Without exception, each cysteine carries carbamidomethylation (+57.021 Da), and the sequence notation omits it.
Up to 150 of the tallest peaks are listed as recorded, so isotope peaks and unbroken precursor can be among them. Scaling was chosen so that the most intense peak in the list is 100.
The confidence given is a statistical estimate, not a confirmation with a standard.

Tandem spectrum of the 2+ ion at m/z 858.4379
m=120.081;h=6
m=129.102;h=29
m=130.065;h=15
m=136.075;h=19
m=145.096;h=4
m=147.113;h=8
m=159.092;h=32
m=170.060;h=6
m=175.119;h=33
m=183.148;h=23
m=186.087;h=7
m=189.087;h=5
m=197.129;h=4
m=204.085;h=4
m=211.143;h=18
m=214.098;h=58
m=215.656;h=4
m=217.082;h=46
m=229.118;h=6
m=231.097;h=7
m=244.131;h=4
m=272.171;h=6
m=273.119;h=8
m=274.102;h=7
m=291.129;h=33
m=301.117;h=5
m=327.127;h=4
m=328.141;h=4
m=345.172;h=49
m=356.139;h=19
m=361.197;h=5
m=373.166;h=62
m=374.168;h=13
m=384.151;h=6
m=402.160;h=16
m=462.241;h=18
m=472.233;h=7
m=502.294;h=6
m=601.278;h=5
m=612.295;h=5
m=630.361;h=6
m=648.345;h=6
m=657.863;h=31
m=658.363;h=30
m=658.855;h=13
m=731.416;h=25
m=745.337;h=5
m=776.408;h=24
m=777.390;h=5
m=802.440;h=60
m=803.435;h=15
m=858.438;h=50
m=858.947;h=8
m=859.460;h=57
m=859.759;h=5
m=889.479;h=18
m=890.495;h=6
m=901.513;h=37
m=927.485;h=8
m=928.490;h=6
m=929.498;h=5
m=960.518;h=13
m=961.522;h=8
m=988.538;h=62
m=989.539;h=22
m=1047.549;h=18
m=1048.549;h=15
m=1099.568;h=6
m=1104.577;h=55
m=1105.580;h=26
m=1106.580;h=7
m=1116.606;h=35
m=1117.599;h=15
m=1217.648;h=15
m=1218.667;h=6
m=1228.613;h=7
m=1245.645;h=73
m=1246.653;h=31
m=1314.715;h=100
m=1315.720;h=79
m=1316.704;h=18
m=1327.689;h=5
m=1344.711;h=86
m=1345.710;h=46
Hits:
  TDGQPLGSAIQSVTWR [near certain]
Mods: none | Elemental formula: C74H118N22O25 | Monoisotopic mass: 1714.8638 Da | Precursor mass error: -1.5 ppm | Matched intensity: 39% | Backbone bonds with an ion: 13 of 15 | Taxon: Frankia alni | Observed mass: 1714.861 Da
Identified fragments:
y1	175.119
y2	361.197
y3	462.241
y5	648.345
y6	776.408
y7	889.479
y8	960.518
y9	1047.549
y10	1104.577
y11	1217.648
y12	1314.715
y12++	657.863
b2	217.082
b3	274.102
b4	402.160
b6	612.295
b4-H2O	384.151
a2	189.087
a4	374.168
parent++	858.438
Imm-W	159.092
y12++ isotope	658.363
parent++ isotope	858.947
y8 isotope	961.522
y9 isotope	1048.549
y10 isotope	1105.580
y10 2nd isotope	1106.580
y12 isotope	1315.720

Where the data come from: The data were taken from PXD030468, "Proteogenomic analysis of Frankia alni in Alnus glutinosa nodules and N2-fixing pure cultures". Organism of origin: Frankia alni. Conditions of this sample: strain: ACN14a. Digested with trypsin. Instrument: Q Exactive HF.